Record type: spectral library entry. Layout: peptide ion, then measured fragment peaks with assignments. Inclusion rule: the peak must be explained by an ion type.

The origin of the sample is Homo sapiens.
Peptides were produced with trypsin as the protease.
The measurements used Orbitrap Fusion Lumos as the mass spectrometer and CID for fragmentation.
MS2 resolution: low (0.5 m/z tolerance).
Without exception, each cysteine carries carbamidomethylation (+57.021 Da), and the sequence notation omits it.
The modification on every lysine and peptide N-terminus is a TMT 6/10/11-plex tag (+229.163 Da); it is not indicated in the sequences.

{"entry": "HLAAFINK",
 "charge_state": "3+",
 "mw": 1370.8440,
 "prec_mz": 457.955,
 "masses": [245.73, 276.24, 302.29, 311.76, 367.27, 375.66, 376.29, 385.24, 411.29, 441.86, 452.07, 473.30, 490.32, 491.30, 498.93, 551.36, 586.33, 603.42, 604.46, 622.39, 623.32, 750.41, 769.45, 770.43],
 "heights": [0.021, 0.053, 0.150, 0.163, 0.048, 0.094, 0.198, 0.831, 0.046, 0.799, 0.092, 0.087, 1.000, 0.067, 0.256, 0.060, 0.057, 0.194, 0.018, 0.200, 0.016, 0.025, 0.282, 0.045],
 "assignment": ["y2^2", "b3^2", "y3^2", "b4^2", "b1", "y4^2", "y1", "b5^2", "y5^2", "b6^2", "precursor-H2O^3", "y2-NH3", "y2", "y2 M+1", "b7^2", "b3", "y3-NH3", "y3", "y3 M+1", "b4", "b4 M+1", "y4", "b5", "b5 M+1"]}
Match confidence: 99%